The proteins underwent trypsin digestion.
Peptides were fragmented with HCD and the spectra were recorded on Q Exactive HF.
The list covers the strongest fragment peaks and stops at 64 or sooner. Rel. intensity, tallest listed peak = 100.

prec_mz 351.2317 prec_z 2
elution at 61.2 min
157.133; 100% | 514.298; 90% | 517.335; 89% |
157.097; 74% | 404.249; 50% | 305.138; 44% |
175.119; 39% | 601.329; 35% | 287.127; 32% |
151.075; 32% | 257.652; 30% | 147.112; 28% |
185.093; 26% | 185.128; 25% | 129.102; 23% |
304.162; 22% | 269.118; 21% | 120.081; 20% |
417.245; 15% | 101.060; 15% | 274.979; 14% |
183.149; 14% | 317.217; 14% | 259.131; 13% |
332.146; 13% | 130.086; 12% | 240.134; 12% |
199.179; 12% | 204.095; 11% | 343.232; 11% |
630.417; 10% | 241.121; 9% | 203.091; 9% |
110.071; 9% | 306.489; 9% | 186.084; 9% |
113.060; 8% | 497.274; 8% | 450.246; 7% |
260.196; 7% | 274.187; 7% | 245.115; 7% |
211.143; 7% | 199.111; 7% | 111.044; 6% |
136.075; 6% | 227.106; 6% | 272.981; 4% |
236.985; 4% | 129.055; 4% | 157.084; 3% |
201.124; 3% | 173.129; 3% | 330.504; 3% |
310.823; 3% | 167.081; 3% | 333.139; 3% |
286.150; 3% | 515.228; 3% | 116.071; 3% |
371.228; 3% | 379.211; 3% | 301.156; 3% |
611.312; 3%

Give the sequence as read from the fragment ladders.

In neutral form, the 2+ precursor at m/z 351.2317 has a mass of 700.449 Da.

y series, read from the C-terminus, beginning at water plus a proton (19.018):
y1 147.112: +128.094 = K
y2 260.196: +113.084 = L/I
y3 317.217: +57.021 = G
y4 404.249: +87.032 = S
y5 517.335: +113.086 = L/I
y6 630.417: +113.082 = L/I
The whole peptide (MH+) lies 71.04 above the last y ion, matching A

Peptide match ALISGLK; calc. mass 700.448 Da. Telling L from I takes more than these masses.

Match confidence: 99%
Peaks accounted for: a2 (157.133), y5 (517.335), y4 (404.249), y1 (147.112), b2 (185.128), y1-H2O (129.102), y3 (317.217), y1-NH3 (130.086), y6 (630.417), y2 (260.196), int(LISG) (371.228)